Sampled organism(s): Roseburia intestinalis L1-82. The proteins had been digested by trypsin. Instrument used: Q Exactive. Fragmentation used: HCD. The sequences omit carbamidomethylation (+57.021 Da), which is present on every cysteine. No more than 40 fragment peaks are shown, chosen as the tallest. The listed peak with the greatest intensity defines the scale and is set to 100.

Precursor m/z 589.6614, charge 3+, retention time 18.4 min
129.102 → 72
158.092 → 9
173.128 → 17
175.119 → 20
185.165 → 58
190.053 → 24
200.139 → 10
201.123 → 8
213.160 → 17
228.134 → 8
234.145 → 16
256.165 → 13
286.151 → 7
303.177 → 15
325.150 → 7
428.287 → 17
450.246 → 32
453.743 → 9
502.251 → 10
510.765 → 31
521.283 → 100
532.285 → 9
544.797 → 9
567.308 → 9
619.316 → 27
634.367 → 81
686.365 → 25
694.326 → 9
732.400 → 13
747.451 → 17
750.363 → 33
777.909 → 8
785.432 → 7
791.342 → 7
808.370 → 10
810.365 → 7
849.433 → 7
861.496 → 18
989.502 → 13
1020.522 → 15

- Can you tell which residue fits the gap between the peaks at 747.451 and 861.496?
  The step is 114.045; asparagine (N) has residue mass 114.043 and matches it.

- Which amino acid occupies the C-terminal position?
  Arginine (R).

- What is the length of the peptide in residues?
  The peptide has 16 residues.

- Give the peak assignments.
  175.119 y(1) +R, 303.177 y(3) +GA, 450.246 y(4) +F, 521.283 y(5) +A, 634.367 y(6) +I, 747.451 y(7) +I, 861.496 y(8) +N, 777.909 y(14)²⁺, 213.160 b(2) +LV, 453.743 b(8)²⁺, 1020.522 b(9) +N, 510.765 b(9)²⁺, 567.308 b(10)²⁺ +I, 158.092 y(1)-NH3, 286.151 y(3)-NH3, 502.251 b(9)-NH3²⁺, 185.165 a(2), 200.139 int. NI-CO, 228.134 int. NI

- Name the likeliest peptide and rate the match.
  LVKEHNNANIIAFGAR
Confidence: 99%

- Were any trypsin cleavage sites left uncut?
  Yes, 1; the enzyme did not cut after K3.

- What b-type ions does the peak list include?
  b2, b8, b9 and b10.

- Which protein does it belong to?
  Ribose-5-phosphate isomerase B (rpiB, C7GF79), residues 98 to 113.

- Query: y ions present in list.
  y1, y3, y4, y5, y6, y7, y8 and y14.